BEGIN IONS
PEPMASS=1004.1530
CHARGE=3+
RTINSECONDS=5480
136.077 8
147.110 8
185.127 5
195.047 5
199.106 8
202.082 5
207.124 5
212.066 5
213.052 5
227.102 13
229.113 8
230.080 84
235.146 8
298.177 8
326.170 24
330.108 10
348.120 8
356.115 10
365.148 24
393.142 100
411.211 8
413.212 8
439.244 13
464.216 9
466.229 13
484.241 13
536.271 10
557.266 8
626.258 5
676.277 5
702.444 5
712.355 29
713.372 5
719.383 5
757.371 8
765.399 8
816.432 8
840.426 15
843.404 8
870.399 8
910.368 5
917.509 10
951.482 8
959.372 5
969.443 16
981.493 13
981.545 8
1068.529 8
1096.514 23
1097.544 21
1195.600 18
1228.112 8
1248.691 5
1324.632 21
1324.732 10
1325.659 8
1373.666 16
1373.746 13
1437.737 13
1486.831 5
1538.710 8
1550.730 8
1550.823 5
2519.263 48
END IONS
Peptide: DNYVPEVSALDQEIIEVDTDTKEM(ox)LK (prob. 99%)
Chemical formula: C129H208N30O50S; Monoisotopic mass: 3009.4376 Da; Precursor error: -0.2 ppm; Observed mass: 3009.437 Da
Assigned peaks:
mz,ion
147.110,y(1)
536.271,y(4)
981.493,y(8)
1096.514,y(9)
1195.600,y(10)
1324.632,y(11)
1437.737,y(12)
1550.823,y(13)
840.426,y(14)^2+
1097.544,y(19)^2+
2519.263,y(22)
230.080,b(2)
393.142,b(3)
212.066,b(2)-18
213.052,b(2)-17
202.082,a(2)
365.148,a(3)
185.127,internal AL
199.106,internal PE-28
227.102,internal PE
326.170,internal VPE
484.241,internal PEVSA
136.077,immonium Y

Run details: The sample is from Cyprinus carpio. Experimental condition: material: skin mucus; treatment: Ichthyophthirius multifiliis exposure by cohabitation; time: 9 days post-exposure; group: exposed 9 days. Proteolysis was carried out with trypsin. These spectra were measured on TripleTOF 5600.